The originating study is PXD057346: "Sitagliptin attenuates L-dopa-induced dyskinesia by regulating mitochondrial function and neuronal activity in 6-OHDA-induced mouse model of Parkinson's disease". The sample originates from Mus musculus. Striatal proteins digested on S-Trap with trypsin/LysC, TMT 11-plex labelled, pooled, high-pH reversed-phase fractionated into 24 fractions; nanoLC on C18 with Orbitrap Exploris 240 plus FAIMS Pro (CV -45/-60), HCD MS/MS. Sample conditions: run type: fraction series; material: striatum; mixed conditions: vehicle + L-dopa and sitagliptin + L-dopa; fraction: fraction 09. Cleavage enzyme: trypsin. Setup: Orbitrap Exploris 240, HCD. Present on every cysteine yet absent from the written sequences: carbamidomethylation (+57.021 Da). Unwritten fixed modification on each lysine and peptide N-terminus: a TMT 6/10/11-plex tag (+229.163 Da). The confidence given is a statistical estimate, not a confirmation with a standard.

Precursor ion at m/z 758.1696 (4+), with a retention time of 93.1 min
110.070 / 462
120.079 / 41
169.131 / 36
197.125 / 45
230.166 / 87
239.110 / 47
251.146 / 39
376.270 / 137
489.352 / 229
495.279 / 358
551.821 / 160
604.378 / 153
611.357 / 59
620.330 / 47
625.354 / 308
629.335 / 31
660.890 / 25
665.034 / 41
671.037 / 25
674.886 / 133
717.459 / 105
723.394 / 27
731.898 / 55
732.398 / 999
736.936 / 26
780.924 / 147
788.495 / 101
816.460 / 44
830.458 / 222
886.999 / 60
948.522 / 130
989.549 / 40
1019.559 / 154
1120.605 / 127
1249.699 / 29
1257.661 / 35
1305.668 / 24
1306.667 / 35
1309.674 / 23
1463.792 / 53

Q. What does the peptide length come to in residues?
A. Number of residues: 21.

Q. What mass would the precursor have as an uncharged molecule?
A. Mass (neutral) 3028.649 Da, computed as (m/z − 1.00728) × 4.

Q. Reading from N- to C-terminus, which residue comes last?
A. Lysine (K).

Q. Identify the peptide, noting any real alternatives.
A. ESKADIFVDPVLHTACALDIK - 0.99

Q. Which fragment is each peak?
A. immonium H = 110.07; immonium F = 120.08; internal PV-28 = 169.13; internal PV = 197.13; cleaved tag = 230.17; internal HT = 239.11; internal LH = 251.15; y1 = 376.27; y2 = 489.35; b5^2+ = 495.28; b6^2+ = 551.82; y3 = 604.38; y9-18^2+ = 620.33; b7^2+ = 625.35; y9^2+ = 629.34; b14^3+ = 671.04; b8^2+ = 674.89; y4 = 717.46; b9-18^2+ = 723.39; b9^2+ = 732.40; b10^2+ = 780.92; y5 = 788.50; b11^2+ = 830.46; b12^2+ = 887.00; y6 = 948.52; b5 = 989.55; y7 = 1019.56; y8 = 1120.61; b7 = 1249.70; y9 = 1257.66; b9 = 1463.79